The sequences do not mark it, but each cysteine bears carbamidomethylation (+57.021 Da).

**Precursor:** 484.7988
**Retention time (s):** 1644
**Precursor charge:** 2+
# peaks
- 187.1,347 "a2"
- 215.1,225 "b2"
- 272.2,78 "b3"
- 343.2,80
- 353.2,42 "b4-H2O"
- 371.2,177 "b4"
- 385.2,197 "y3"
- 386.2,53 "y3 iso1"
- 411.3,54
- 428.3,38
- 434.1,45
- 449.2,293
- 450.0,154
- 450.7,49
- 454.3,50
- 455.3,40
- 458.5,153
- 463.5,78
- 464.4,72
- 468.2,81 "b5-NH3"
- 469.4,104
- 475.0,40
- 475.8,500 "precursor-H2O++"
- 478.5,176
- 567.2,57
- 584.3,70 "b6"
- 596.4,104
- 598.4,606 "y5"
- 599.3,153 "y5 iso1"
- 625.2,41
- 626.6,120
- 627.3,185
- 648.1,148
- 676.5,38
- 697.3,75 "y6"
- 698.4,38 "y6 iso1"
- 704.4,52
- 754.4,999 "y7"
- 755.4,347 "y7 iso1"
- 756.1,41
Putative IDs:
  TLGVNVPIR [0.99]
Modified residues: none; Bonds covered: 4 of 8; Order taken from the database: T1-L2, N5-V6, P7-R9

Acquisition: The specimen is from Eubacterium limosum. The sample: strain: ATCC 8486; genome: CP019962.1; material: cells; treatment: gamma-butyrobetaine as growth substrate; dose: 50 mM; medium: defined anaerobic low salt medium. Enzymatic digestion was performed using trypsin. The peptides were measured on Orbitrap Fusion. MS2 resolution: low (0.5 m/z tolerance).